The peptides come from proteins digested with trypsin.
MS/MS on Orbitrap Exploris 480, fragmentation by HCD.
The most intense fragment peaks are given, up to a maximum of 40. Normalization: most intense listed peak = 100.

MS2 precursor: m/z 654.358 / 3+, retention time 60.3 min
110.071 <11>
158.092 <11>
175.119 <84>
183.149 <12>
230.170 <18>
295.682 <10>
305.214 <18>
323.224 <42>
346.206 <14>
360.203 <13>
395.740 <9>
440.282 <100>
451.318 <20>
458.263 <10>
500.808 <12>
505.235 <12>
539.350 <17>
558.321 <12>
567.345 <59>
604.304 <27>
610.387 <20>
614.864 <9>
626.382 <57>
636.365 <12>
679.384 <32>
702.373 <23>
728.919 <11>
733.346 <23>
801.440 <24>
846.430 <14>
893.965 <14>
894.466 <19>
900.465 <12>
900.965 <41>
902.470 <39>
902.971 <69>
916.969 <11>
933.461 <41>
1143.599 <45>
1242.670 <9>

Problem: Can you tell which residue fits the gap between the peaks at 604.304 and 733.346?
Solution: The residue mass of glutamate (E) is 129.043, which matches the gap of 129.042.

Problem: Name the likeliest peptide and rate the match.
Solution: (tmtpro)-EREVPISLEVSQDR (0.99)

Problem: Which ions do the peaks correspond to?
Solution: y1 +R (175.12), y4 +SQD (505.24), y5 +V (604.30), y6 +E (733.35), y7 +L (846.43), y8 +S (933.46), y10 +PI (1143.60), y11 +V (1242.67), b2²⁺ +(tmtpro)-ER (295.68), b3²⁺ +E (360.20), b5²⁺ +VP (458.26), b7²⁺ +IS (558.32), b8²⁺ +L (614.86), b9²⁺ +E (679.38), b10²⁺ +V (728.92), y1-NH3 (158.09), b3-NH3 (702.37), b4-NH3 (801.44), intact tag (305.21)

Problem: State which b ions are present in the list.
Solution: b2, b3, b5, b7, b8, b9 and b10.

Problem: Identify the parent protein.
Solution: Synemin (SYNM, O15061), residues 574 to 587.